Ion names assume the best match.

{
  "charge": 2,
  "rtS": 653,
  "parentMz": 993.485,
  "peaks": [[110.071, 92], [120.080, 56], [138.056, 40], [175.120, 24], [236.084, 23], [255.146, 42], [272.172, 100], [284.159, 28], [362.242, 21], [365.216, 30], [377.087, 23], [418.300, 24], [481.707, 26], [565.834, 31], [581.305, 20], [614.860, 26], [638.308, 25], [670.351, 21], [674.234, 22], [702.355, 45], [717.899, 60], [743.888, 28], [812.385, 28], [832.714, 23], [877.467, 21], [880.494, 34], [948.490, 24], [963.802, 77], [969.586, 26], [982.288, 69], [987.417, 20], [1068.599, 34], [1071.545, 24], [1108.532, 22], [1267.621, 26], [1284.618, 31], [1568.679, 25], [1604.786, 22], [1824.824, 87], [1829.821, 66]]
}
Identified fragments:
120.080 → immonium F
175.120 → y1
255.146 → y2-NH3
272.172 → y2
418.300 → b1
702.355 → y6
948.490 → y8
1108.532 → y9
1284.618 → b8
1568.679 → y13
Ranking:
* [TMTpro]-ISDEEC[Carbamidomethyl]FVLGMEPR 90%
Mods: a TMTpro tag on the N-terminus and carbamidomethylation on C6
Bond coverage: 6 of 13
Protein match: DNA-directed RNA polymerase II subunit RPB1 (POLR2A, P24928)

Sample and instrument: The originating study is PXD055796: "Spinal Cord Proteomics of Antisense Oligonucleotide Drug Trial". The biological material was derived from Homo sapiens. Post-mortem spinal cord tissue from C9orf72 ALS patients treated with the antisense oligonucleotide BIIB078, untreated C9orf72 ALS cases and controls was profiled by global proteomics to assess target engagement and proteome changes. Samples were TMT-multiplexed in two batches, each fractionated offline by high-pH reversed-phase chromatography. Peptides were generated by digestion with trypsin. Precursors were fragmented using HCD; instrument: Orbitrap Astral.